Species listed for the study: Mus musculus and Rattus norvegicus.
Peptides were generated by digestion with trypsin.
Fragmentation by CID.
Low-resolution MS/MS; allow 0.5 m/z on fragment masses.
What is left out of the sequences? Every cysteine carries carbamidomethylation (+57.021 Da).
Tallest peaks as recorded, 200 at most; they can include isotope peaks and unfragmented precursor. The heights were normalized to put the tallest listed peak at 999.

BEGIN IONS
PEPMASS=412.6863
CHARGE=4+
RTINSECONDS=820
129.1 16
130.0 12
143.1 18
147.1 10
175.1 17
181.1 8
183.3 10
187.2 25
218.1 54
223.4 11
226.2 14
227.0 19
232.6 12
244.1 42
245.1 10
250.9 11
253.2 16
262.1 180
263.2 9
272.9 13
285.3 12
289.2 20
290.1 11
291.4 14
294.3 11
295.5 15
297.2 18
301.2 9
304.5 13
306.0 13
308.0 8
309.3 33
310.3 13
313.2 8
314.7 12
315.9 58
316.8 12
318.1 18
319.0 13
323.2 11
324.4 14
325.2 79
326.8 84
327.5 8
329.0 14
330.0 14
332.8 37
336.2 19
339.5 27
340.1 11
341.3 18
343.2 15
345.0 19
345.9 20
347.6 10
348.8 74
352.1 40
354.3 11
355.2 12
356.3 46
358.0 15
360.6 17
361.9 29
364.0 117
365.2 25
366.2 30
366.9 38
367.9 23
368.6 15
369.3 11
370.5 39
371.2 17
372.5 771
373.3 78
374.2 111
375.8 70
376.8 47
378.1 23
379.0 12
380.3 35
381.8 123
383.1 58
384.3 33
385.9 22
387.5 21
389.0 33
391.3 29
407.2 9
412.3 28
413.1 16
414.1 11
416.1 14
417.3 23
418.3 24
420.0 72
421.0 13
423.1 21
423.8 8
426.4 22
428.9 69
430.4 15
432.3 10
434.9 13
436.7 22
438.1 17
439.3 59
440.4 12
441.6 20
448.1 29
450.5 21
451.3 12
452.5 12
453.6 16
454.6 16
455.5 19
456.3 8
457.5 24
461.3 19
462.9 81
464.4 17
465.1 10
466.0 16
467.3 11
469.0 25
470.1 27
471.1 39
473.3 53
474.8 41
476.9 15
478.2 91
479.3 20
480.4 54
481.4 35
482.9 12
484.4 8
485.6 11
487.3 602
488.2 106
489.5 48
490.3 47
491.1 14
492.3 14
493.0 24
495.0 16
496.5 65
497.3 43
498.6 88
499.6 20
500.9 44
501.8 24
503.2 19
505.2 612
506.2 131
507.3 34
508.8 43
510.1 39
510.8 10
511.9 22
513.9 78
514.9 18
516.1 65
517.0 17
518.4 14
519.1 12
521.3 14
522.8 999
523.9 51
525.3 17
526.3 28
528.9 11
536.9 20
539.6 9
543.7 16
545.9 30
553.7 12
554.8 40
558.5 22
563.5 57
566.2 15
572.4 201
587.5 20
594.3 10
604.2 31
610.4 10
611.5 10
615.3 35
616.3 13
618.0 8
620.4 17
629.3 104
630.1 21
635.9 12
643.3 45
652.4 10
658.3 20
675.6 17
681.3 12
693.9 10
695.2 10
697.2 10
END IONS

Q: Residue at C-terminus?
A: R, that is, arginine.

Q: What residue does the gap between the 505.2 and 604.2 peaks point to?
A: Taking the difference yields 99.0, in agreement with valine (V), residue mass 99.1.

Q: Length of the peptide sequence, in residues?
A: A total of 14 residues.

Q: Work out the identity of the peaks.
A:
262.1 y2
326.8 b5^2
364.0 b3
365.2 b3 13C
374.2 y3-NH3
381.8 b10^3
462.9 b12^3
478.2 b8-H2O^2
487.3 b8^2
498.6 y9^2
505.2 y4
506.2 y4 13C
522.8 b9^2
572.4 b10^2
604.2 y5
629.3 b11^2

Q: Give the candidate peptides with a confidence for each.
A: [Gln->pyro-Glu]-QDHCKPSHAVNESR
Probability correct: 99%

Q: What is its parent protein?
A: N-terminal EF-hand calcium-binding protein 2 (Necab2, Q91ZP9, Mus musculus), residues 203 to 216.

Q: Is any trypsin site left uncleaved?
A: No missed sites.

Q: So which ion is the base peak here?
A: At m/z 522.8 the ion is b9^2, which denotes the first 9 residues (QDHCKPSHA), charge 2+.